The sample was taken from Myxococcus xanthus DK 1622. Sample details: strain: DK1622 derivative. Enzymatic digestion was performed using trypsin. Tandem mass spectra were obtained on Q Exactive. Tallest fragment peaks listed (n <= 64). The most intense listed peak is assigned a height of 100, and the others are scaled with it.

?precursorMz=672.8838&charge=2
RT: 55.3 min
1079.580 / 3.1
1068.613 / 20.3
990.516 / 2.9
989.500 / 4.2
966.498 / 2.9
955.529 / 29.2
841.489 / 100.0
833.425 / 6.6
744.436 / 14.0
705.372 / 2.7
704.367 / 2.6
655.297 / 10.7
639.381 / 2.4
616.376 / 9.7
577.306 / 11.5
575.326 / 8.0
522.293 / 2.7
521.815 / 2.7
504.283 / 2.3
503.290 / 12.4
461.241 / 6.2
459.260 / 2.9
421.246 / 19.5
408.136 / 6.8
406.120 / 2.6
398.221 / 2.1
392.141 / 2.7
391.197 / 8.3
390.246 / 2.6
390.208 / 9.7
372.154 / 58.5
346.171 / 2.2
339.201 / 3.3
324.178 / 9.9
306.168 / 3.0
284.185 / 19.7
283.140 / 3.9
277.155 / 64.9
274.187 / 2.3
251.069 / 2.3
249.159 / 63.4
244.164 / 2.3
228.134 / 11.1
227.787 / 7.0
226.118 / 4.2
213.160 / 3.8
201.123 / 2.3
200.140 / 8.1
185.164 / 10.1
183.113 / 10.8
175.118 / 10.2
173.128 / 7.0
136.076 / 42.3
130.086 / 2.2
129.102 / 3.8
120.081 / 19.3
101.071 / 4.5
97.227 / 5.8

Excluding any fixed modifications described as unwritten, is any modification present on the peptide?
No, nothing to report.

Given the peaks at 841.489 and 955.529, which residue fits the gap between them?
The match is asparagine (N): gap 114.040, residue mass 114.043.

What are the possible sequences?
- LYLNPGALLGSAR (very high, 99%)

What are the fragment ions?
m/z 175.118: y1+
m/z 390.208: y4+
m/z 503.290: y5+
m/z 616.376: y6+
m/z 744.436: y8+
m/z 841.489: y9+
m/z 421.246: y9++
m/z 955.529: y10+
m/z 1068.613: y11+
m/z 277.155: b2+
m/z 504.283: b4+
m/z 249.159: a2+
m/z 200.140: LN-CO internal
m/z 226.118: PGA internal
m/z 228.134: LN internal
m/z 339.201: PGAL internal
m/z 391.197: YLN internal
m/z 136.076: imm. Y

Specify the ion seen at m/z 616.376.
For m/z 616.376, the assignment is y6+: the last 6 residues (LLGSAR), charge 1+.

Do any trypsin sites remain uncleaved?
Missed sites: 0.

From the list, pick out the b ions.
b2 and b4.

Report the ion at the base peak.
The peak at m/z 841.489 is y9+: the last 9 residues (PGALLGSAR), charge 1+.